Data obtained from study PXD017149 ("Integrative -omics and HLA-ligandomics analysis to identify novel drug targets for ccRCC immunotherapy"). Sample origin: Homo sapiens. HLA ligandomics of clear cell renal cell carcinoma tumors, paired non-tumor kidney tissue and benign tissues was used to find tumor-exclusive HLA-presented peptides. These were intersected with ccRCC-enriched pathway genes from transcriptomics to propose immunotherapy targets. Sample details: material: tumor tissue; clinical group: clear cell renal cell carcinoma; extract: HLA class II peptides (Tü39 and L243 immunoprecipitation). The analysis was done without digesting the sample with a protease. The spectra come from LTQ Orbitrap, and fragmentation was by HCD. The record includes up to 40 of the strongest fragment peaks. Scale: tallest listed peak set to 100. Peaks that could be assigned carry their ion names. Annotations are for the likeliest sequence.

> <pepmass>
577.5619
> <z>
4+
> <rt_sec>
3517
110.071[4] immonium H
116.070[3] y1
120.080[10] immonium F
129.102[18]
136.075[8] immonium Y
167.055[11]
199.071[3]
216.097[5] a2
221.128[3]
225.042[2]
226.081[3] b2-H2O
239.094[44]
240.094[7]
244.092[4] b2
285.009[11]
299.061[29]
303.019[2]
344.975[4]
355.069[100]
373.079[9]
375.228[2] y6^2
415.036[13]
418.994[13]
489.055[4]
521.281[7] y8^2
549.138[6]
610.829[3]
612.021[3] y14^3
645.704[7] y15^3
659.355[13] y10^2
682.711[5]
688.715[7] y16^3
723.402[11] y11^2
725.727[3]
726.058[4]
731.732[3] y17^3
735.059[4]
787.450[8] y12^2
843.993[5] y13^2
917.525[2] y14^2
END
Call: NEETFLKKYLYEIARRHP
Probability: 0.99
Mods: none
Intensity explained: 26%
Backbone bonds with an ion: 11 of 17
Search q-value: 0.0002
From protein: Albumin (ALB, P02768)
Residues: 154-171
Species: Homo sapiens
Order not fixed by the main ion series: Y9-L10, Y11-E12, I13-H17